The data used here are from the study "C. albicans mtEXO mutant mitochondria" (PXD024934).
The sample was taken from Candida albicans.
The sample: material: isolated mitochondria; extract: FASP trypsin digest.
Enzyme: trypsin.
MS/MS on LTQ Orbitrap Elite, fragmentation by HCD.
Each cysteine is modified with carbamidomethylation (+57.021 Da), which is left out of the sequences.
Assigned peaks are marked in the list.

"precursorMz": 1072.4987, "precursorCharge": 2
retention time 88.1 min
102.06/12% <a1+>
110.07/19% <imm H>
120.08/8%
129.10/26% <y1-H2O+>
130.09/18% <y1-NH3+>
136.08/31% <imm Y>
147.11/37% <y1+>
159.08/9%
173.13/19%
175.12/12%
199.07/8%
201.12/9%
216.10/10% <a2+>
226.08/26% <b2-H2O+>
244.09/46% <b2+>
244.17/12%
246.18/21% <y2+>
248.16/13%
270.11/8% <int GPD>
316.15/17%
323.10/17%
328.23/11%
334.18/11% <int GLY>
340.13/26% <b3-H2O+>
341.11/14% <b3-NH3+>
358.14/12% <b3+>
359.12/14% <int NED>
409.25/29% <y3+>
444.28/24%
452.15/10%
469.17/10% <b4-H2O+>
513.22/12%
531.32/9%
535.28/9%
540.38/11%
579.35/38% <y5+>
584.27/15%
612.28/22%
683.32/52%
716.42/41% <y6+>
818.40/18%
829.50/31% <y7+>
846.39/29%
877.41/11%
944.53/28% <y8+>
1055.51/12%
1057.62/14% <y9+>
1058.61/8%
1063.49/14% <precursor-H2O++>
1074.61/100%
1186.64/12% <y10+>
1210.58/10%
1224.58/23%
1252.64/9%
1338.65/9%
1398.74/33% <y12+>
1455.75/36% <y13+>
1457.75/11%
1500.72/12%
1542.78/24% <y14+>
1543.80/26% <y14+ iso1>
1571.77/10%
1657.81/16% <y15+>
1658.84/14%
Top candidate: ENNEDSGPDEIDLHGLYVK
Confidence in the match: 0.99
Runners-up: -
Modifications: none | Cleavages seen: 15 of 18 | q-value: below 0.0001 | Protein match: Smr domain-containing protein (CAALFM_C206920CA, Q59Z54) | Measured neutral mass: 2142.983 Da | Order not shown by the fragments: E1-N2, P8-D9, G15-L16